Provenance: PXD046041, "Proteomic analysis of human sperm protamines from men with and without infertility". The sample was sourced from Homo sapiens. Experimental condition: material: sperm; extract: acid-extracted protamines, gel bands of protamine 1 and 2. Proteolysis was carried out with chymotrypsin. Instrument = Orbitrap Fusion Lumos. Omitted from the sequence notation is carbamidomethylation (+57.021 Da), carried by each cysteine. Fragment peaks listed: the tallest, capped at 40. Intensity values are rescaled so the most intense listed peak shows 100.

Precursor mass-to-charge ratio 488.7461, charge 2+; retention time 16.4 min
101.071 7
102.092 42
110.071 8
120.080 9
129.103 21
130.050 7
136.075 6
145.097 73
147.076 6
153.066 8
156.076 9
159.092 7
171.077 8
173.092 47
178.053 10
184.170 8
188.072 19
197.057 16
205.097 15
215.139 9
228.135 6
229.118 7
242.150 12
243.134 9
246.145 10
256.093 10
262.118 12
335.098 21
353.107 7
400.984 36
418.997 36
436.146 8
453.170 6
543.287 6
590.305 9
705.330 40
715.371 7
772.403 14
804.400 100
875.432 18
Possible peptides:
#1 TAVDRTAGW (prob. 0.99)
Elemental formula: C42H65N13O14
Explained intensity: 47%
Neutral mass: 975.478 Da
Termini: one end was not made by the enzyme
Order not fixed by the main ion series: T6-A7
Fragment ions: y(1) = 205.097, y(2) = 262.118, y(5) = 590.305, y(6) = 705.330, y(7) = 804.400, y(8) = 875.432, b(2) = 173.092, b(5) = 543.287, b(7) = 715.371, a(2) = 145.097, Imm-W = 159.092